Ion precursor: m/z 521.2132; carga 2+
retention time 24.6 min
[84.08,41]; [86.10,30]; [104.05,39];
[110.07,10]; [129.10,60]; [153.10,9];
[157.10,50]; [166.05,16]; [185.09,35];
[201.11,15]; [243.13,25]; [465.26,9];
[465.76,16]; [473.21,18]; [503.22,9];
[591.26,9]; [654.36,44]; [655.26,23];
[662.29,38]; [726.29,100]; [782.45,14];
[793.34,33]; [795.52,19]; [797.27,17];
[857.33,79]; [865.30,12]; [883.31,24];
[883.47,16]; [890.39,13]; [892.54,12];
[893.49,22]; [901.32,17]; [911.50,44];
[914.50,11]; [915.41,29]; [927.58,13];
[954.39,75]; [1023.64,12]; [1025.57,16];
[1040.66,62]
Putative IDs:
#1 SPMADRSMM[Oxidation] (prob. 80%)
#2 SPMADRSM[Oxidation]M (prob. 20%)
Localization is not certain.
Protein match: Protein SON (SON, P18583)
Position in protein: 1076-1084
Protein's organism: Homo sapiens
What each peak is for the leading candidate:
m/z 166.05: y1 +M[Oxidation]
m/z 655.26: y5
m/z 726.29: y6 +A
m/z 857.33: y7 +M
m/z 954.39: y8 +P
m/z 185.09: b2 +SP
m/z 591.26: y5-CH4SO
m/z 662.29: y6-CH4SO
m/z 793.34: y7-CH4SO
m/z 890.39: y8-CH4SO
m/z 157.10: a2
m/z 104.05: imm M

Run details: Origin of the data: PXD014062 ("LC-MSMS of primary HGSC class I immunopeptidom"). Sample: Homo sapiens. Sample conditions: material: ovarian tumor tissue; clinical group: high-grade serous ovarian carcinoma; extract: MHC class I immunoprecipitated peptides (W6/32). Proteolytic digestion was not part of the sample preparation. MS instrument: Q Exactive HF.